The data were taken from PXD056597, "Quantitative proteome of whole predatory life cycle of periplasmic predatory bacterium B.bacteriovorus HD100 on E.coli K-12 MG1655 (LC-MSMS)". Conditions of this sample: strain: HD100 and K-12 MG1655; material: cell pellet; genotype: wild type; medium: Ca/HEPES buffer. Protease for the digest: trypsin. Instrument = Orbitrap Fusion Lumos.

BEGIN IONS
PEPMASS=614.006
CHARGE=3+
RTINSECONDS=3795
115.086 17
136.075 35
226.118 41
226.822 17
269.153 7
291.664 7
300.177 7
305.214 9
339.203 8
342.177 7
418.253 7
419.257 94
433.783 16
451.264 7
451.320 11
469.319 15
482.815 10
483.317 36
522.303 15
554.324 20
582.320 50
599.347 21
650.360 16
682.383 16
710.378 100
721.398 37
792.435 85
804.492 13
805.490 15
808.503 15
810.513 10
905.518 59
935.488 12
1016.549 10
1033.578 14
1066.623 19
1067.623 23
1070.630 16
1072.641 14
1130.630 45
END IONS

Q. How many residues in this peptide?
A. Length: 13 residues.

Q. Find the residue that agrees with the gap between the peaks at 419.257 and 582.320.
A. The gap is 163.063, which matches tyrosine (Y), residue mass 163.063.

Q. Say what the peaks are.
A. 136.08 is Y immonium; 226.12 is internal QP; 305.21 is cleaved tag; 339.20 is internal PQI; 342.18 is internal AAQA; 419.26 is b1; 451.26 is y3; 522.30 is y4; 554.32 is a2; 582.32 is b2; 650.36 is y5; 682.38 is a3; 710.38 is b3; 721.40 is y6; 792.44 is y7; 905.52 is y8; 935.49 is b5; 1016.55 is y9-17; 1033.58 is y9; 1130.63 is y10

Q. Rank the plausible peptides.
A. {"(tmtpro)-NYQPQIAAQALYR": "99%"}

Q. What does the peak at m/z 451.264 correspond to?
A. Peak at m/z 451.264, assigned y3: the last 3 residues (LYR), charge 1+.

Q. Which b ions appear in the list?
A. b1, b2, b3 and b5.

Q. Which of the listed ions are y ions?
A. y3, y4, y5, y6, y7, y8, y9 and y10.